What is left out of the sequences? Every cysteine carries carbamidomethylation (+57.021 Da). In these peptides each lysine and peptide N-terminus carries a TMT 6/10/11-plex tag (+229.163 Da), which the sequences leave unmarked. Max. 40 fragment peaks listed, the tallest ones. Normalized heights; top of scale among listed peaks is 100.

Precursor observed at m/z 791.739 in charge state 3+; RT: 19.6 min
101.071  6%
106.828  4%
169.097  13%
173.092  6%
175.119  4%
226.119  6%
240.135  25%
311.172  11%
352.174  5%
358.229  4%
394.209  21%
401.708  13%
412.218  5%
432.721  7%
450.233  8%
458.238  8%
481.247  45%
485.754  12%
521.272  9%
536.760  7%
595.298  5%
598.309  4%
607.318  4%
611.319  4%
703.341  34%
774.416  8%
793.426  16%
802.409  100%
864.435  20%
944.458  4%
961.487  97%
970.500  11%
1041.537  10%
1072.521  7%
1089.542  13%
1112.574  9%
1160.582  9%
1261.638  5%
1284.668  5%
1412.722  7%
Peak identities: 101.071 (Imm-Q); 169.097 (PA internal); 173.092 (AT internal); 175.119 (y1); 226.119 (QP internal); 240.135 (PAA internal); 311.172 (PAAA internal); 358.229 (b1); 394.209 (AQPP internal); 412.218 (PAAAT internal); 432.721 (y8^2); 458.238 (y4); 481.247 (y9^2); 536.760 (y10-NH3^2); 595.298 (y5); 703.341 (b4); 774.416 (a5); 802.409 (b5); 864.435 (y8); 944.458 (y9-NH3); 961.487 (y9); 970.500 (b7); 1041.537 (b8); 1072.521 (y10-NH3); 1089.542 (y10); 1112.574 (b9); 1160.582 (y11); 1261.638 (y12); 1284.668 (b11); 1412.722 (b12)
Sequences that fit: {"QCGQVPAAATAQPPTAHGPER": "high, 99%"}
Elemental formula: C97[13C]4H162N31[15N]O32S | Explained intensity: 87% | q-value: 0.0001 | Order taken from the database: C2-Q4, P6-A7, P14-A16, G18-E20

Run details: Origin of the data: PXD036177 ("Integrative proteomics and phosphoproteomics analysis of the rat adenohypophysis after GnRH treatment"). The sample was obtained from Rattus norvegicus. Digestion was done with trypsin. Data were collected with HCD fragmentation on Q Exactive HF.